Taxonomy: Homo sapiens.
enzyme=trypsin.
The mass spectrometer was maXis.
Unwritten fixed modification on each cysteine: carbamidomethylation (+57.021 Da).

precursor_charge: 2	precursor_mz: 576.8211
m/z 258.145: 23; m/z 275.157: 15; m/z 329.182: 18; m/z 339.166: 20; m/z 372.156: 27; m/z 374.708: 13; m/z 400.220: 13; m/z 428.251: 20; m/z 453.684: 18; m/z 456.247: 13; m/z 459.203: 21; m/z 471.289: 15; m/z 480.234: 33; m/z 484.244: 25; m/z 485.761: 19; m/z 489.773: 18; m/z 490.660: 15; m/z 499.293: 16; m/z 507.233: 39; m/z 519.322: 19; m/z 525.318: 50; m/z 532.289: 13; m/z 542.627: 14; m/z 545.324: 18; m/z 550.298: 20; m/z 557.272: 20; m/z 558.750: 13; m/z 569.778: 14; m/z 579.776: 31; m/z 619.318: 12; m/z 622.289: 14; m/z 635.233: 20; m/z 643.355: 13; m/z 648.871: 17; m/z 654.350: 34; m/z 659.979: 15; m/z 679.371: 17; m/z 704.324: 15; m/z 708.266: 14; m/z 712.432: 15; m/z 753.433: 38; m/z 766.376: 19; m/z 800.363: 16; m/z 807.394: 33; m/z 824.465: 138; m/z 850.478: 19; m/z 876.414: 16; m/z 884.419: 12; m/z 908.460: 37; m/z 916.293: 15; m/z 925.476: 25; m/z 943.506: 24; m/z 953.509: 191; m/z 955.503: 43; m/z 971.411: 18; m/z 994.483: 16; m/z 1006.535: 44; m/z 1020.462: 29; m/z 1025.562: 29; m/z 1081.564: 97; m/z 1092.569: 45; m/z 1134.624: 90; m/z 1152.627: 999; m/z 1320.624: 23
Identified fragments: 525.318 y4 | 654.350 y5 +E | 753.433 y6 +V | 824.465 y7 +A | 953.509 y8 +E | 329.182 b3 +AKE | 400.220 b4 +A | 499.293 b5 +V | 1006.535 b9 | 258.145 y2-NH3 | 532.289 y9-H2O^2 | 428.251 int(KEAV)
Matches:
1. AKEAVEHLQK, high, 99%
Molecular formula: C50H85N15O16
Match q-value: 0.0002
Protein: Apolipoprotein A-IV (APOA4, P06727)
Taxon: Homo sapiens
Measured neutral mass: 1151.628 Da
Stretches of unproven order: A1-K2, H7-Q9